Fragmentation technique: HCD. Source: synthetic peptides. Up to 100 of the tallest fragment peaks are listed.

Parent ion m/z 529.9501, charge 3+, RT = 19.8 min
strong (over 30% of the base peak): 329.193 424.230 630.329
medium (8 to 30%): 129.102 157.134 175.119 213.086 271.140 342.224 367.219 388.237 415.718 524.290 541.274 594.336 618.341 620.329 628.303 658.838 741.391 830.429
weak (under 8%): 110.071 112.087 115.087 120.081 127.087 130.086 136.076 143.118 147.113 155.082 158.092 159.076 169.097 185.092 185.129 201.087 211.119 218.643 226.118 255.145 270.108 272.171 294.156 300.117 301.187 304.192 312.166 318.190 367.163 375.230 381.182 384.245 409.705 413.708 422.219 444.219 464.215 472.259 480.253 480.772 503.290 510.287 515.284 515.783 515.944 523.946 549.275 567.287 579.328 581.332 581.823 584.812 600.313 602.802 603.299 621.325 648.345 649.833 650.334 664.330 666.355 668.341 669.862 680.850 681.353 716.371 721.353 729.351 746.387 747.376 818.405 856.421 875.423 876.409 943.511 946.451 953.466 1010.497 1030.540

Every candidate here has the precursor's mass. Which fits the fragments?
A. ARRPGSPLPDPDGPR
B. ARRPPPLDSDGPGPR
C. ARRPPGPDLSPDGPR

Final answer: C, ARRPPGPDLSPDGPR. In terms of matched b and y ions, the counts are 12 for A, 9 for B and 20 for C.

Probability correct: 0.99
What each peak is:
y1	175.12
y2	272.17
y3	329.19
y4	444.22
y5	541.27
y5++	271.14
y6	628.30
y7	741.39
y8	856.42
y9	953.47
y10	1010.50
y12++	602.80
y13++	680.85
b3	384.25
b6++	318.19
b8++	424.23
b9++	480.77
b10++	524.29
b12++	630.33
b13++	658.84
y1-NH3	158.09
y2-NH3	255.15
y3-NH3	312.17
b2-NH3	211.12
b3-NH3	367.22
b6-NH3	618.34
b8-NH3	830.43
b8-NH3++	415.72
b9-NH3	943.51
b9-NH3++	472.26
b10-NH3	1030.54
b10-H2O++	515.28
b12-H2O++	621.33
b13-H2O++	649.83
prec-H2O+++	523.95
internal-PG-CO	127.09
internal-PG	155.08
internal-SP	185.09
internal-PD	213.09
internal-GPD	270.11
internal-SPD	300.12
internal-PGPD	367.16
internal-PPGPD	464.22
immonium R-NH3	112.09
b10-H2O++ M+1	515.78
b13-H2O++ M+1	650.33
y13++ M+1	681.35